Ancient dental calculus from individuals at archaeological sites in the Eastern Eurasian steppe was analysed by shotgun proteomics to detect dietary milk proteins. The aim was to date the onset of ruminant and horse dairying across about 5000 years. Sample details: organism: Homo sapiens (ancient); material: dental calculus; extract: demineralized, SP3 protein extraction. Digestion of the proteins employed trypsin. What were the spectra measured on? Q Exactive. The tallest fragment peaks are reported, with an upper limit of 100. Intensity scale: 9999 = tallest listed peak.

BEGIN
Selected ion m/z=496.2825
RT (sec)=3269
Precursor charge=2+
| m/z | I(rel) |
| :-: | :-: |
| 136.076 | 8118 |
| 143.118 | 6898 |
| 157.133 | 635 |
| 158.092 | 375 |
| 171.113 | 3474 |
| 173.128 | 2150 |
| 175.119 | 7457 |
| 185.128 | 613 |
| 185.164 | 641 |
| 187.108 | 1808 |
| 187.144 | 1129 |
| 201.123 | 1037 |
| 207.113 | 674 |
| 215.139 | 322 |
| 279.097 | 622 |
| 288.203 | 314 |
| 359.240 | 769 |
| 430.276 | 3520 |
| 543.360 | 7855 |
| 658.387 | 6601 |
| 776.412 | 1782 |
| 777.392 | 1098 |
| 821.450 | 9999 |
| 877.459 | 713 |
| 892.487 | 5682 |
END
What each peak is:
175.12 y1
288.20 y2
359.24 y3
430.28 y4
543.36 y5
658.39 y6
821.45 y7
892.49 y8
171.11 b2
158.09 y1-NH3
143.12 a2
157.13 internal-LA-CO
185.13 internal-LA
279.10 internal-YD
136.08 immonium Y
Proposed peptide: VAYDLAAIR
Assignment confidence: 99%
PTMs: none
Precursor error: +0.6 ppm
Bonds covered: 8 of 8